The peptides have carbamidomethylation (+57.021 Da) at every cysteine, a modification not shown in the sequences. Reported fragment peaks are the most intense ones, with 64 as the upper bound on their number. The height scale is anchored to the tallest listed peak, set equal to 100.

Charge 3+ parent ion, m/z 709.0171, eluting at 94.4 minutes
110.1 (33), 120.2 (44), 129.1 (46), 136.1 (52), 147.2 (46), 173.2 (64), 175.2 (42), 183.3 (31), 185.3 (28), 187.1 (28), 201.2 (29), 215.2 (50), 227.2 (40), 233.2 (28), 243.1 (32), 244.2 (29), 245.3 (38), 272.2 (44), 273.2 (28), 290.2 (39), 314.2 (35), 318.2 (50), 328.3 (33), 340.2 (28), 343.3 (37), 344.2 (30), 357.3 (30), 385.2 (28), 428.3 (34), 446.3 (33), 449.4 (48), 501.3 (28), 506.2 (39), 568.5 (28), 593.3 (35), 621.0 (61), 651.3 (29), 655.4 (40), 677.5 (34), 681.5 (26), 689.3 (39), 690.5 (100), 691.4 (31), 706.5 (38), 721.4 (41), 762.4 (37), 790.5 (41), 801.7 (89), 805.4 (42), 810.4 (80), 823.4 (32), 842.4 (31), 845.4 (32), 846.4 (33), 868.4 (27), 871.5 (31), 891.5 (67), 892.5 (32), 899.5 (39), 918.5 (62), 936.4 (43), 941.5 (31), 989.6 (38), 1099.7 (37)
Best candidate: TAVAYPPASLANTFGEWMAK
Confidence: 99%
Could also be: n/a
Mods: none; Formula: C98H145N23O28S; Matched intensity: 21%; Backbone bonds with an ion: 7 of 19; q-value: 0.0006; Order not shown by the fragments: T1-A2, P6-T13, G15-A19
Peak annotations: y1 = 147.2 | y6 = 721.4 | y7 = 868.4 | y15(2+) = 810.4 | b2 = 173.2 | b3 = 272.2 | b4 = 343.3 | b5 = 506.2 | y1-H2O = 129.1 | y2-NH3 = 201.2 | immonium F = 120.2 | immonium Y = 136.1

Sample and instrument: Sample conditions: organism: Salmonella enterica serovar Typhimurium; material: cells; medium: M9CA medium with glucose. The protease used was trypsin. Tandem mass spectra were obtained on Orbitrap Fusion Lumos. Fragment masses are of low resolution, good to about 0.5 m/z.